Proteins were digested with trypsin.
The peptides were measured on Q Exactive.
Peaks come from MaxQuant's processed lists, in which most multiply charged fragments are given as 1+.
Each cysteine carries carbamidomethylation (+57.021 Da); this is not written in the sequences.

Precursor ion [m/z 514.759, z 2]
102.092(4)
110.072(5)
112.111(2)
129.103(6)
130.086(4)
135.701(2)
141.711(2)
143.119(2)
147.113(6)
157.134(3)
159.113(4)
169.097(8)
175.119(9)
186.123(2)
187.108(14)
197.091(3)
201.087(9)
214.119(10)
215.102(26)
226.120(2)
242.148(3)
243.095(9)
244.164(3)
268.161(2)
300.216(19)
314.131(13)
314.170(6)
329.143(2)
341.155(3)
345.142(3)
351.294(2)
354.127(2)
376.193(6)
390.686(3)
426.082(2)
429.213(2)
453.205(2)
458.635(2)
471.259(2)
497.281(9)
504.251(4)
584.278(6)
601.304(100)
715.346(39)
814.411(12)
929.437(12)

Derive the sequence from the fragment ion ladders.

The precursor has m/z 514.759 and charge 2+, which gives a neutral mass of 1027.503 Da.

y ions, from the C-terminus, starting at water plus a proton (19.018):
y1 175.119: +156.101 = R
y3 376.193: +201.074 = a gap consistent with N + S
y4 504.251: +128.058 = Q
y5 601.304: +97.053 = P
y6 715.346: +114.042 = N
y7 814.411: +99.065 = V
y8 929.437: +115.026 = D
Spacing between the final y ion and MH+: 99.07 = V

The b ladder begins at 1.007 (a proton) and is read from the N-terminus:
b2 215.102: +214.095 = a gap consistent with D + V
b3 314.170: +99.068 = V

Result: VDVNPQ<201.074>R, incomplete where a mass is shown.

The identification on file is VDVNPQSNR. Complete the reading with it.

Gap 201.074 -> SN (201.075)
Total: 1027.505 Da calculated, 1027.503 Da from the precursor.

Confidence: secure
Peak assignments:
175.119,y1
186.123,int. VN-CO
187.108,a2
197.091,b2-H2O
214.119,int. VN
215.102,b2
226.120,int. PQ
314.170,b3
329.143,int. DVN
376.193,y3
504.251,y4
584.278,y5-NH3
601.304,y5
715.346,y6
814.411,y7
929.437,y8